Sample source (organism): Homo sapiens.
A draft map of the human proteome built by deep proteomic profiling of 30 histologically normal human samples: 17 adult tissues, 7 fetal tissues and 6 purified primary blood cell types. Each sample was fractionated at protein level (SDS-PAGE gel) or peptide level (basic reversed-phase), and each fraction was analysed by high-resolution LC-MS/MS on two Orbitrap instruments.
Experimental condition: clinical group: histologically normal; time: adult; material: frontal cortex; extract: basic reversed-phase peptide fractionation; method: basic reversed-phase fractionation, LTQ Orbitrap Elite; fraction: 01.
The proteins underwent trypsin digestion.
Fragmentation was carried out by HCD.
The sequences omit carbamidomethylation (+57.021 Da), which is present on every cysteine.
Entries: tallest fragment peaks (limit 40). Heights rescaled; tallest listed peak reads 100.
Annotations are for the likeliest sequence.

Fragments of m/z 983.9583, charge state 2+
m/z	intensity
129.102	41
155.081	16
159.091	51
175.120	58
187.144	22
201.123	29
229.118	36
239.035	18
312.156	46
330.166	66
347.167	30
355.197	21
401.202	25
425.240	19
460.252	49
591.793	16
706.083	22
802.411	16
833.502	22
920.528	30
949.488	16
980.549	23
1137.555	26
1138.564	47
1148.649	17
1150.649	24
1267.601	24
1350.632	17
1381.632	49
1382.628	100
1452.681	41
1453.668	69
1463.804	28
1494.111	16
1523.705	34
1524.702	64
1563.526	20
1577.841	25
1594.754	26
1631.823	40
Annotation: y(1) +R = 175.120; y(3) +GD = 347.167; y(4) +I = 460.252; y(7) +QVD = 802.411; y(10) +SFT = 1137.555; y(12) +DE = 1381.632; y(13) +A = 1452.681; y(14) +A = 1523.705; b(2) +ID = 229.118; b(3) +T = 330.166; b(3)-H2O = 312.156; b(4)-H2O = 425.240; a(2) = 201.123; int(DTIA) = 401.202; y(10) 13C = 1138.564; y(12) 13C = 1382.628; y(14) 13C = 1524.702
Top hit: IDTIAADESFTQVDIGDR picked at isotope +1
Match confidence: 90%
Elemental formula: C83H132N22O33 | Calculated monoisotopic mass: 1964.9327 Da | Matched intensity: 55% | Backbone bonds with an ion: 10 of 17 | From protein: Ephrin type-A receptor 4 (EPHA4, P54764) | Location: 145-162 | Species: Homo sapiens